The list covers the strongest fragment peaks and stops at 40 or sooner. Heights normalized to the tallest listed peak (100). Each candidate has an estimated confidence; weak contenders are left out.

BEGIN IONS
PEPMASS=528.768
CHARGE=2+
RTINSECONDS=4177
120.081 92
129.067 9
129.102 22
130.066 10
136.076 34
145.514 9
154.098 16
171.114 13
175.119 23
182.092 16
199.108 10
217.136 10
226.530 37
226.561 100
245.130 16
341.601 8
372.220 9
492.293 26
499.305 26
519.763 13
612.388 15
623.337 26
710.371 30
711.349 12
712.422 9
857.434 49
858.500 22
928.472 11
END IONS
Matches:
1. QAFSMGLFR (secure, 99%)
Elemental formula: C48H73N13O12S; Theoretical neutral mass: 1055.5222 Da; Explained intensity: 45%; Cleavages seen: 6 of 8; Residues the ladder does not order: G6-F8
Identified fragments: 120.081 (imm(F)) | 171.114 (int. GL) | 175.119 (y1) | 182.092 (b2-H2O) | 492.293 (y4) | 519.763 (precursor-H2O++) | 623.337 (y5) | 710.371 (y6) | 857.434 (y7) | 928.472 (y8)

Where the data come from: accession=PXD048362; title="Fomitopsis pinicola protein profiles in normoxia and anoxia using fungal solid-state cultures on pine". The sample analysed here came from Fomitopsis pinicola. The protease used was trypsin. Mass spectrometer used: Orbitrap Exploris 480.